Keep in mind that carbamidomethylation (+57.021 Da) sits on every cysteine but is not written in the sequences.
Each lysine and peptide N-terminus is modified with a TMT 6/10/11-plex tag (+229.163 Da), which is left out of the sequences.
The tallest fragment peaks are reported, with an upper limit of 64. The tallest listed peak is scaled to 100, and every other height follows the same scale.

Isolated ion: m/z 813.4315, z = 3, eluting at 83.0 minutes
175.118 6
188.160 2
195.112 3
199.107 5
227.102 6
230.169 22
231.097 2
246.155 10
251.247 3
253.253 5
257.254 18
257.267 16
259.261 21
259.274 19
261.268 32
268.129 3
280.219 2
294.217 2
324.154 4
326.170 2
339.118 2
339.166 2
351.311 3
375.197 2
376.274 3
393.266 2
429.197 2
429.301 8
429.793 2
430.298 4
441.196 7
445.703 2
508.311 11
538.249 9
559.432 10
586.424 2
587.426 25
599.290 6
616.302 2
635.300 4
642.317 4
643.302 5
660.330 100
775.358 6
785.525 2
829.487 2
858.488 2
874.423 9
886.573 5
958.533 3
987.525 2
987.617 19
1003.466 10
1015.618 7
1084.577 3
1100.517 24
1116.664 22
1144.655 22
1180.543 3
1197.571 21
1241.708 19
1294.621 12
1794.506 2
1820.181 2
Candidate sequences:
  KPTTEEPPPEVDPSTEAR 0.99
Elemental formula: C100[13C]8H174N24[15N]2O37
Calculated mass: 2437.2742 Da
Precursor mass error: -0.6 ppm
Explained intensity: 72%
Cleavages seen: 14 of 17
Precursor neutral mass: 2437.273 Da
Ions assigned: 660.330: y6, 587.426: b1, 1100.517: y10, 1116.664: a6, 1144.655: b6, 230.169: whole tag, 1197.571: y11, 1241.708: b7, 987.617: a5, 1294.621: y12, 508.311: b5^2, 246.155: y2, 559.432: a1, 1003.466: y9, 538.249: PPEVD internal, 874.423: y8, 1015.618: b5, 441.196: PEVD internal, 227.102: EP internal, 599.290: y11^2, 175.118: y1, 775.358: y7, 886.573: b4, 199.107: PT internal, 643.302: y6-NH3, 324.154: EPP internal, 635.300: PPPEVD internal, 642.317: y6-H2O, 195.112: PP internal, 1180.543: y11-NH3, 393.266: b3^2, 231.097: TE internal, 785.525: b3, 326.170: PEV internal, 429.197: PTTE internal, 375.197: y3, 294.217: b1^2

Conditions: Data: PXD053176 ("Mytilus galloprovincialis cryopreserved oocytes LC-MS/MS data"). Source species: Mytilus galloprovincialis. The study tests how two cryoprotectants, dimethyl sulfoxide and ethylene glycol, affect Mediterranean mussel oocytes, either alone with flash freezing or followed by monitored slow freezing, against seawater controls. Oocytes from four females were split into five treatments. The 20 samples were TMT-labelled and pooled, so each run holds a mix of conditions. The proteins underwent trypsin digestion. Instrument = LTQ Orbitrap Elite.